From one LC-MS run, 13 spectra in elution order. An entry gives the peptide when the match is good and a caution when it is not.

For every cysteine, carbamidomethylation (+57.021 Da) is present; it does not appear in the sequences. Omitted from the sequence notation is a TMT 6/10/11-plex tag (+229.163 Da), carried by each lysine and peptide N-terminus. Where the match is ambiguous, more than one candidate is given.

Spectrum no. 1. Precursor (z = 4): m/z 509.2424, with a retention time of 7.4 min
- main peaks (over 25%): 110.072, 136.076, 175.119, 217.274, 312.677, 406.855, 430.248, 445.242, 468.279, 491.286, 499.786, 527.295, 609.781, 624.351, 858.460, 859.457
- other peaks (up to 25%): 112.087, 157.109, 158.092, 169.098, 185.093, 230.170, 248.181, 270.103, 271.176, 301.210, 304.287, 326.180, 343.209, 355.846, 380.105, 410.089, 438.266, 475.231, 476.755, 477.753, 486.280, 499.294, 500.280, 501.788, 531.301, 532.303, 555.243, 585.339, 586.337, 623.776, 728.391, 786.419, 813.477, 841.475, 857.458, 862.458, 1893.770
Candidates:
  THPHSCCHYPPSPAR selected as M+1 [0.99]
Monoisotopic mass: 2031.9359 Da
Source protein: Extracellular matrix protein 1 (Ecm1, Q62894)
Species: Rattus norvegicus
Neutral mass: 2032.940 Da (M+1 peak)
Peak annotations:
- y1, 175.119
- y6, 624.351
- imm Y, 136.076
- y5, 527.295
- imm H, 110.072
- y6++, 312.677
- b2, 468.279
- y4, 430.248
- cleaved tag, 230.170
- y1-NH3, 158.092
- b8++, 623.776
- imm R-NH3, 112.087
- b7++, 555.243
- y3, 343.209
- y1-H2O, 157.109
- int(PS), 185.093
- b6++, 475.231
- y3-NH3, 326.180
- int(PA), 169.098

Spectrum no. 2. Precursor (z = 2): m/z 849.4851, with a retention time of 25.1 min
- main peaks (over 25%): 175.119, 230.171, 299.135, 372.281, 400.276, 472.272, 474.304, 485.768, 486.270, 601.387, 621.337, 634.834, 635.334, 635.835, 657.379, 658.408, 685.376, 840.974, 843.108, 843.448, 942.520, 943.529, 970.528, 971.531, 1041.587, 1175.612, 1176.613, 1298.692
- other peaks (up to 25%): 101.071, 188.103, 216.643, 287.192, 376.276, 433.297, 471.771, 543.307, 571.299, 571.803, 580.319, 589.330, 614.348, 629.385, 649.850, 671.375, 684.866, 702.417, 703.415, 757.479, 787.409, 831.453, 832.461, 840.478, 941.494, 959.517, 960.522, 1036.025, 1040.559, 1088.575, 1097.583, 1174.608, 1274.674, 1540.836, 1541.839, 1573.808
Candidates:
  GLP(ox)GSP(ox)GNVGPAGK [0.70]
Neutral mass: 1696.956 Da
Peak annotations:
- b2, 400.276
- y5, 658.408
- y12, 1298.692
- b11-H2O, 1176.613
- y9, 1041.587
- b5, 657.379
- cleaved tag, 230.171
- a2, 372.281
- precursor-NH3++, 840.974
- y4, 601.387
- b9, 1040.559
- b1, 287.192
- y12++, 649.850
- y2, 433.297
- b8, 941.494
- a5, 629.385
- precursor-H2O++, 840.478
- y6, 757.479
- y1, 376.276
- b10, 1097.583

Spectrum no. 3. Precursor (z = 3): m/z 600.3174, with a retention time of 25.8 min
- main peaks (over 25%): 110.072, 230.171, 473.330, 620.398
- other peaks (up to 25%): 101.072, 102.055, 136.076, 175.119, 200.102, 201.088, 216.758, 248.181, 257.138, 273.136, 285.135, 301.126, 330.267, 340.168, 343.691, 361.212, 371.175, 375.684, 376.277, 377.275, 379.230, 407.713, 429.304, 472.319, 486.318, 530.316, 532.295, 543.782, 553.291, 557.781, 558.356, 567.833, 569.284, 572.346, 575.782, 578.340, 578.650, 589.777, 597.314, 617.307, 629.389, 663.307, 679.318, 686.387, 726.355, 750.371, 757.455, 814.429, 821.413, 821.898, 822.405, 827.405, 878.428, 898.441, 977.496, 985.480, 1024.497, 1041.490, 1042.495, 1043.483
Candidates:
  SSQM(ox)AQYHFPK selected as M+1 [0.99]
Monoisotopic mass: 1796.9285 Da
Source protein: Collagen alpha-1(XVIII) chain (Col18a1, A0A8I6GLR1)
Species: Rattus norvegicus
Neutral mass: 1797.930 Da (M+1 peak)
Peak annotations:
- y2, 473.330
- imm H, 110.072
- y3, 620.398
- cleaved tag, 230.171
- y1, 376.277
- precursor-CH4SO+++, 578.650
- imm Y, 136.076
- b7 isotope, 1042.495
- b6-CH4SO, 814.429
- b7-CH4SO, 977.496
- b7, 1041.490
- b8++, 589.777
- y4, 757.455
- b6, 878.428
- imm Q, 101.072
- b3, 532.295
- y4++, 379.230
- b5, 750.371
- int(HF), 285.135
- int(HF-CO), 257.138
- b9++, 663.307
- int(AQ), 200.102

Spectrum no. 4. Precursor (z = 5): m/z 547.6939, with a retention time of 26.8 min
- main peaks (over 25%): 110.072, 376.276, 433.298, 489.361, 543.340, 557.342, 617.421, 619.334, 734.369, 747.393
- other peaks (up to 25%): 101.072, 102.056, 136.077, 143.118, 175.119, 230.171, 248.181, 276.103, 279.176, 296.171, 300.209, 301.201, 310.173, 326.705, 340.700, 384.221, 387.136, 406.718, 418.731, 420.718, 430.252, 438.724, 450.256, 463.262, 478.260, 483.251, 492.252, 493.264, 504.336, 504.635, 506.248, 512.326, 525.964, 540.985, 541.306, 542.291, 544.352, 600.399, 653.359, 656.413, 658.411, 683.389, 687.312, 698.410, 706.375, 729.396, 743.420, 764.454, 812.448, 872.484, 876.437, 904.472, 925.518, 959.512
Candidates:
  GYP(ox)GNIGPTGAAGAP(ox)GPHGSVGPAGK [0.35]
Neutral mass: 2733.433 Da
Peak annotations:
- y1, 376.276
- imm H, 110.072
- y2, 433.298
- b5, 734.369
- y3, 504.336
- cleaved tag, 230.171
- y12++, 653.359
- b7, 904.472
- b2, 450.256
- y5, 658.411
- imm Y, 136.077
- y4++, 301.201
- a5, 706.375

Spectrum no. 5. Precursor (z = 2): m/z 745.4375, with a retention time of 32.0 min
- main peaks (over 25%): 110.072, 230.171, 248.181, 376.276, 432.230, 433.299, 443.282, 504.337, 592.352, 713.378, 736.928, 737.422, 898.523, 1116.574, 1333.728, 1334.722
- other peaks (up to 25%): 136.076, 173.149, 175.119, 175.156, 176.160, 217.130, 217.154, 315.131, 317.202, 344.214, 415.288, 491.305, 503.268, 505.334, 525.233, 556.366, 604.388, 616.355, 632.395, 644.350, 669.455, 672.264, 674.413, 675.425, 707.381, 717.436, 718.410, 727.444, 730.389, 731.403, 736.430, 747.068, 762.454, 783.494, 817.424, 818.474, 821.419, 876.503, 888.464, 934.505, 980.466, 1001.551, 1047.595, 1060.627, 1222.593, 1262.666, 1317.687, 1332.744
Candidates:
  NVLLNN(deam)SEK [0.99]
Monoisotopic mass: 1488.8554 Da
Source protein: tRNA (cytosine(34)-C(5))-methyltransferase (Nsun2, D4A3S8)
Species: Rattus norvegicus
Neutral mass: 1488.860 Da
Peak annotations:
- y1, 376.276
- cleaved tag, 230.171
- y3, 592.352
- precursor-NH3++, 736.928
- b6, 898.523
- b2, 443.282
- b3, 556.366
- b4, 669.455
- b1, 344.214
- y5, 821.419
- y4, 707.381
- y7, 1047.595
- y6, 934.505
- precursor-H2O++, 736.430
- a2, 415.288
- b5, 783.494

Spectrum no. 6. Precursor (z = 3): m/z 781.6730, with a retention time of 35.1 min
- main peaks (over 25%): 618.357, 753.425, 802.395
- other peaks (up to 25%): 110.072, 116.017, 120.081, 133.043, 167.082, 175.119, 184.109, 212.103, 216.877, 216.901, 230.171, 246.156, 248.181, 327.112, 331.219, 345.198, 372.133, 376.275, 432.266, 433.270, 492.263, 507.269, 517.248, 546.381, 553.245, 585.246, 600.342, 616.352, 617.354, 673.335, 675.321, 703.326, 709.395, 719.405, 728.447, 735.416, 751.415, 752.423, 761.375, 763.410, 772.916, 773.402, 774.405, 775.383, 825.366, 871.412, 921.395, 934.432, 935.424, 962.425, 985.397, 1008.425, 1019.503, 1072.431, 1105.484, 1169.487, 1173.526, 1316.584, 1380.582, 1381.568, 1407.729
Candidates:
  N(deam)GDWVCPNPSCGNM(ox)NFAR selected as M+1 [0.75]
Neutral mass: 2341.997 Da (M+1 peak)
Peak annotations:
- b5, 802.395
- b4, 703.326
- b6, 962.425
- imm C(cam), 133.043
- y10, 1169.487
- y10-CH4SO, 1105.484
- b3, 517.248
- y10++, 585.246
- cleaved tag, 230.171
- b1, 345.198
- a5, 774.405
- b8, 1173.526
- y12-CH4SO, 1316.584
- y8, 985.397
- a6, 934.432
- y7, 825.366
- y10-CH4SO++, 553.245
- y1, 175.119
- int(CPN), 372.133
- y8-CH4SO, 921.395
- y12, 1380.582
- y7-CH4SO, 761.375
- y9, 1072.431
- y2, 246.156
- imm F, 120.081
- y4, 507.269

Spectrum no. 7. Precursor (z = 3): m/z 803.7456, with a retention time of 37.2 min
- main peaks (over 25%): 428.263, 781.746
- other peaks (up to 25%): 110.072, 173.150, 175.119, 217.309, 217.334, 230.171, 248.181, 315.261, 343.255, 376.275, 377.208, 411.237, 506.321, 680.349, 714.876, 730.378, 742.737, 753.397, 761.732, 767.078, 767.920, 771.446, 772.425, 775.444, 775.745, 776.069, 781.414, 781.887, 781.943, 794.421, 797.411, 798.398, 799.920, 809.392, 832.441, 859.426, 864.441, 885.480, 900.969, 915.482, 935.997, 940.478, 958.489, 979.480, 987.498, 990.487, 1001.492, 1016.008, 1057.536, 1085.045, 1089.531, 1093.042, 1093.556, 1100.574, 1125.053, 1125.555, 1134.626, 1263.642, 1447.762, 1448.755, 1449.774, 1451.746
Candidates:
  M(ox)CTLIDKFDEHDGPVR selected as M+2 [0.99]
Monoisotopic mass: 2406.2077 Da
Source protein: Coatomer subunit alpha (Copa, G3V6T1)
Species: Rattus norvegicus
Neutral mass: 2408.215 Da (M+2 peak)
Peak annotations:
- precursor-CH4SO+++, 781.746
- y4, 428.263
- cleaved tag, 230.171
- y10++, 714.876
- y1, 175.119
- b12++, 990.487
- y7, 809.392
- b6-CH4SO, 915.482
- b9++, 799.920
- y6, 680.349
- b6, 979.480
- imm H, 110.072
- y4-NH3, 411.237
- y15++, 1016.008
- y13++, 885.480
- y14++, 935.997
- b1, 377.208

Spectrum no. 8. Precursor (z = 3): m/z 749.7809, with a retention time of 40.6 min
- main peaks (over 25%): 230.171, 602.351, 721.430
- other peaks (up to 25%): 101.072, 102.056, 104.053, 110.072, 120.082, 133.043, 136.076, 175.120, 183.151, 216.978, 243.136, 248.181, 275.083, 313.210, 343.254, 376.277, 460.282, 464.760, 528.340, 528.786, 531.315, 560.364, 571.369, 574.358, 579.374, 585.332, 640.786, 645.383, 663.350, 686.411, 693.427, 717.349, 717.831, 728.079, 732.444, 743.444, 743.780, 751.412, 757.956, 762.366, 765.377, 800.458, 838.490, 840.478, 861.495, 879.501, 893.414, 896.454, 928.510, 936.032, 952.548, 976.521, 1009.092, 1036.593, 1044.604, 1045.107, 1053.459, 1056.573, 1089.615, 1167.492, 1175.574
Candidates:
  IIDKTQLDEENLK selected as M+1 [0.99]
Monoisotopic mass: 2245.3138 Da
Source protein: Serine/threonine-protein kinase SIK3 (Sik3, M0RD40)
Species: Rattus norvegicus
Neutral mass: 2246.321 Da (M+1 peak)
Peak annotations:
- cleaved tag, 230.171
- y1, 376.277
- b8++, 693.427
- precursor-NH3+++, 743.780
- y10++, 838.490
- b3, 571.369
- y5, 861.495
- precursor-H2O+++, 743.444
- y12++, 952.548
- b1, 343.254
- b6++, 579.374
- imm E, 102.056
- imm Q, 101.072
- b9++, 757.956
- y6, 976.521
- b11++, 879.501
- y4, 732.444
- b12++, 936.032
- y7, 1089.615

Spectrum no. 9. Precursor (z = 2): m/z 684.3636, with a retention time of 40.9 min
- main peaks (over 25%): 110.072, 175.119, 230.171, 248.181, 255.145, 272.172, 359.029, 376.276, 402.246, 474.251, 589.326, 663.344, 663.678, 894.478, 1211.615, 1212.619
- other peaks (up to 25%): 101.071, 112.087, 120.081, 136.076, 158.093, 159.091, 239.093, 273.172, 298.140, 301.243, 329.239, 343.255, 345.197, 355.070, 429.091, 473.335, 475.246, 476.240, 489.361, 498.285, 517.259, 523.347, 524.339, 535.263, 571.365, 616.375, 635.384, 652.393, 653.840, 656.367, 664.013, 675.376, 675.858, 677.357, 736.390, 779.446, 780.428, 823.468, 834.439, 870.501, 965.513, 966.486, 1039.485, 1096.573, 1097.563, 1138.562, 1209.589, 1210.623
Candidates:
  VSSLYDAMPR [0.99]
Monoisotopic mass: 1366.7118 Da
Source protein: Plectin (Plec, P30427)
Species: Rattus norvegicus
Neutral mass: 1366.713 Da
Peak annotations:
- cleaved tag, 230.171
- y2, 272.172
- y1, 175.119
- y4, 474.251
- b6, 894.478
- y2-NH3, 255.145
- imm Y, 136.076
- b5, 779.446
- b1, 329.239
- b8, 1096.573
- b7, 965.513
- y1-NH3, 158.093
- a1, 301.243
- precursor-NH3++, 675.858
- y9, 1039.485
- imm R-NH3, 112.087

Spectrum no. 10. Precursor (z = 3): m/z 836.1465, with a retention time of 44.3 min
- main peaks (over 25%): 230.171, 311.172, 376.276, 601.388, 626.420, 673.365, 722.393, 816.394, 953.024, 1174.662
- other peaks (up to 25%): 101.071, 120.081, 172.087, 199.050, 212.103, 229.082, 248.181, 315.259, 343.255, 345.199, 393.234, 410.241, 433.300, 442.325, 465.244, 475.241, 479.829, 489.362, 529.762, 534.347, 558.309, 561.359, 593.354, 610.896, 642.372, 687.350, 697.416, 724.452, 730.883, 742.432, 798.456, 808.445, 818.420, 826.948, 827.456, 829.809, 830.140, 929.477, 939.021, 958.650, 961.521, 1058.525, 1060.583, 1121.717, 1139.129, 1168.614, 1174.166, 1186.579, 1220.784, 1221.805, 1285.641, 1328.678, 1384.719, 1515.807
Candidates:
  DNVEELEQVVYKPQK selected as M+1 [0.99]
Monoisotopic mass: 2504.4095 Da
Neutral mass: 2505.418 Da (M+1 peak)
Peak annotations:
- y3, 601.388
- cleaved tag, 230.171
- b12++, 953.024
- y1, 376.276
- b5, 816.394
- precursor-NH3+++, 830.140
- y5, 1121.717
- b7, 1058.525
- y5++, 561.359
- b6, 929.477
- b4, 687.350
- y6++, 610.896
- y4, 958.650
- b8, 1186.579
- y6, 1220.784
- b1, 345.199
- precursor-H2O+++, 829.809
- b9, 1285.641
- y4++, 479.829
- b3, 558.309
- y8++, 724.452
- b10, 1384.719
- imm Q, 101.071

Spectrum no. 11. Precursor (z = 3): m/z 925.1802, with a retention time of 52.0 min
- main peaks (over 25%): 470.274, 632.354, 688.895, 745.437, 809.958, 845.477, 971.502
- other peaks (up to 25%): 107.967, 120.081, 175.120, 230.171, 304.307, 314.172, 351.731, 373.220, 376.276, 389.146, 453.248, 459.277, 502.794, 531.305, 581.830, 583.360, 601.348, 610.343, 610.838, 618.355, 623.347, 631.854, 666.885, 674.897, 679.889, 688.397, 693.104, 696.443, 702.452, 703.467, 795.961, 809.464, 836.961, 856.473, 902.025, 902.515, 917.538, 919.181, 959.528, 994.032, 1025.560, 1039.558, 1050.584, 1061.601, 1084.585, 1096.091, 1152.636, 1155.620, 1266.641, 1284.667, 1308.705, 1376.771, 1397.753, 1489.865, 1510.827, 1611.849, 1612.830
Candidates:
  KDGSASGTTLLEALDCILPPTR [0.99]
Monoisotopic mass: 2772.5097 Da
Neutral mass: 2772.519 Da
Peak annotations:
- y4, 470.274
- b12++, 809.958
- b10++, 688.895
- b9++, 632.354
- b13++, 845.477
- b11++, 745.437
- y8, 971.502
- y11, 1284.667
- y10, 1155.620
- b18++, 1152.636
- y7, 856.473
- y9, 1084.585
- b15++, 959.528
- y12, 1397.753
- b9-H2O++, 623.347
- y5, 583.360
- b10-H2O++, 679.889
- b16++, 1039.558
- b2++, 351.731
- b8++, 581.830
- b17++, 1096.091
- b14++, 902.025
- y4-NH3, 453.248
- y3, 373.220
- y6, 696.443
- b10, 1376.771
- precursor-H2O+++, 919.181
- b2, 702.452
- y1, 175.120
- y13, 1510.827
- cleaved tag, 230.171
- b6++, 502.794
- b5, 917.538
- y11-H2O, 1266.641
- b7++, 531.305
- b5++, 459.277
- b7, 1061.601
- int(LEA), 314.172
- b13-NH3++, 836.961
- b11, 1489.865

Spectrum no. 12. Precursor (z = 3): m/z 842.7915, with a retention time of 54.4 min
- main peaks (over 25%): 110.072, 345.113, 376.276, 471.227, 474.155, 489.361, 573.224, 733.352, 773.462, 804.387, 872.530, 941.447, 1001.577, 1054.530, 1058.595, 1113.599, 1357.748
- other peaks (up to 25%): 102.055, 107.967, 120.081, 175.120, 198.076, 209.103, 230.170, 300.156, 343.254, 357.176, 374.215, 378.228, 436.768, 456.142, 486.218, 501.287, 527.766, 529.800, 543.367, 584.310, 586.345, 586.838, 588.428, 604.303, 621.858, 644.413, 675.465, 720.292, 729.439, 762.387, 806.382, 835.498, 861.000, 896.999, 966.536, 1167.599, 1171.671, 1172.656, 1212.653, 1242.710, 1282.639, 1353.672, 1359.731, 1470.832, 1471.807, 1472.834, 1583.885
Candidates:
  LSLTEVEGLADLIHAETEAQR selected as M+2 [0.99]
Monoisotopic mass: 2523.3383 Da
Neutral mass: 2525.353 Da (M+2 peak)
Peak annotations:
- y8, 941.447
- y7, 804.387
- y8++, 471.227
- b8, 1058.595
- imm H, 110.072
- b5, 773.462
- b11, 1357.748
- y9, 1054.530
- y6, 733.352
- b6, 872.530
- b7, 1001.577
- y11, 1282.639
- y5, 604.303
- y1, 175.120
- b13, 1583.885
- b12, 1470.832
- y12, 1353.672
- b14++, 861.000
- b9, 1171.671
- y3, 374.215
- int(GLAD), 357.176
- int(EGL), 300.156
- b4, 644.413
- y10, 1167.599
- b3, 543.367
- int(HA), 209.103
- b10, 1242.710
- y9++, 527.766
- y10++, 584.310
- cleaved tag, 230.170
- b1, 343.254
- y14++, 762.387
- imm E, 102.055

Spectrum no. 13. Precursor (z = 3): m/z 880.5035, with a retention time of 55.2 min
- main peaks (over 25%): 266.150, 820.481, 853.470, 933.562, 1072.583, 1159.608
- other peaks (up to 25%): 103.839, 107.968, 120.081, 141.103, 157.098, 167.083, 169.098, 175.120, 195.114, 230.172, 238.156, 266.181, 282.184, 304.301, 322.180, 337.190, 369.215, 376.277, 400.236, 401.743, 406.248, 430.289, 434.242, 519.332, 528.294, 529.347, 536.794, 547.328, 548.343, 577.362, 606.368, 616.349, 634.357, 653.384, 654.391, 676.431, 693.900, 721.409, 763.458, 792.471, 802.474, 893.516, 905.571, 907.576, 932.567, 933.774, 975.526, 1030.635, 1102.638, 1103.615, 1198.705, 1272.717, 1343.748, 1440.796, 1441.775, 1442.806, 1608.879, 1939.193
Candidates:
  TVFVSGLPPAPALSPPSFDLAGLR selected as M+1 [0.99]
Monoisotopic mass: 2637.4733 Da
Source protein: Mitochondrial ribosomal protein S30 (Mrps30, A0A8I6AUY4)
Species: Rattus norvegicus
Neutral mass: 2638.489 Da (M+1 peak)
Peak annotations:
- b7, 933.562
- y10, 1072.583
- b6, 820.481
- int(PPA), 266.150
- y17++, 853.470
- y11, 1159.608
- y10++, 536.794
- a7, 905.571
- y14, 1440.796
- int(PA), 169.098
- y9, 975.526
- int(PPAPA), 434.242
- y5, 529.347
- b4, 676.431
- int(PALS), 369.215
- int(PP), 195.114
- cleaved tag, 230.172
- y1, 175.120
- int(PPAPAL), 547.328
- int(PAL), 282.184
- y16, 1608.879
- b3, 577.362
- b6-H2O, 802.474
- b10, 1198.705
- int(PA-CO), 141.103
- b5, 763.458
- b2, 430.289
- imm F, 120.081
- int(PAPA), 337.190
- y13, 1343.748

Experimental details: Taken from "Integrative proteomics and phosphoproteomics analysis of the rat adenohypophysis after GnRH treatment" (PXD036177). The analysed material came from Rattus norvegicus. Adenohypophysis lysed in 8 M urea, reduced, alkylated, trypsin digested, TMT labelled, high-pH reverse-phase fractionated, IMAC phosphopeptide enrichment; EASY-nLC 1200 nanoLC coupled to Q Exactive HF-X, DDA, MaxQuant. The sample: material: adenohypophysis; multiplexed conditions: negative control and GnRH (gonadorelin) treated. The sample was digested using trypsin. These are HCD spectra.